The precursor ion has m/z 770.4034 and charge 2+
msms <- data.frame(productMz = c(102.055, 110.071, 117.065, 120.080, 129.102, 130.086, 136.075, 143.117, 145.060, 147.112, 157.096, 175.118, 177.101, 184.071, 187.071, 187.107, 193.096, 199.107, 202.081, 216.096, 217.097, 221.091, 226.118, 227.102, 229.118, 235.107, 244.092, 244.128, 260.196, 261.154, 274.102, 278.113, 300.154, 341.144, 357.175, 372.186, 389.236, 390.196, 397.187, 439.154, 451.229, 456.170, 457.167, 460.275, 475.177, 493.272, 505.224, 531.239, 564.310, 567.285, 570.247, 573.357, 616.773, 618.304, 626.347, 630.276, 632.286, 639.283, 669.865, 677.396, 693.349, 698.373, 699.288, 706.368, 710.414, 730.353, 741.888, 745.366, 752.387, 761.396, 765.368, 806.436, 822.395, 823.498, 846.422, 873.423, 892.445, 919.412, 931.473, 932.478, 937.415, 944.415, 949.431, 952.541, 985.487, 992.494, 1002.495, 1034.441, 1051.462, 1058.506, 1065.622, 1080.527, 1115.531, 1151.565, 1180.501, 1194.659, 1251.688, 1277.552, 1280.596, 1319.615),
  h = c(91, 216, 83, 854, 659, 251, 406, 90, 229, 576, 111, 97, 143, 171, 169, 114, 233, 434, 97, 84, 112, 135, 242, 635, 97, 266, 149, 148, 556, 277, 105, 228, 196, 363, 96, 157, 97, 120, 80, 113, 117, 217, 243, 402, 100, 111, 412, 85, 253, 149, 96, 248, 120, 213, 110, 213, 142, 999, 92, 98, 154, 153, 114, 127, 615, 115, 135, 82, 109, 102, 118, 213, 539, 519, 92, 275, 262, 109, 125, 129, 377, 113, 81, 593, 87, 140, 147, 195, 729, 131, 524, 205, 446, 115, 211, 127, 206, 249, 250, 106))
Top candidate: GSGSGELEIHLAEIK - very high, 99%
Molecular formula: C66H110N18O24 | Calculated monoisotopic mass: 1538.7940 Da | Error: -1.2 ppm | Bond coverage: 14 of 14 | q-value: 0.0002 | From protein: GRIP and coiled-coil domain-containing protein 2-like (LOC116301995, A0A6P8IJG5) | Position in protein: 2529-2543 | Precursor neutral mass: 1538.792 Da | Order taken from the database: none
Matched peaks: 102.055 imm E, 110.071 imm H, 117.065 a2, 129.102 y1-18, 130.086 y1-17, 145.060 b2, 147.112 y1, 184.071 b3-18, 202.081 b3, 260.196 y2, 274.102 int SGE, 300.154 int GEL, 389.236 y3, 451.229 int HLAE, 457.167 b6-18, 460.275 y4, 475.177 b6, 493.272 int LEIH, 567.285 b12-18^2+, 570.247 b7-18, 573.357 y5, 626.347 y11^2+, 669.865 y12^2+, 698.373 y13^2+, 699.288 b8-18, 710.414 y6, 741.888 y14^2+, 761.396 parent-18^2+, 823.498 y7, 949.431 b10-18, 952.541 y8, 1065.622 y9, 1080.527 b11, 1151.565 b12, 1194.659 y10, 1251.688 y11, 1280.596 b13

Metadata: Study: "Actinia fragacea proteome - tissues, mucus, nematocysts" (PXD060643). This one is from Actinia fragacea. The sample: extract: SDT buffer protein extract, trypsin digest. Proteins were digested with trypsin. Spectrometer: Q Exactive HF.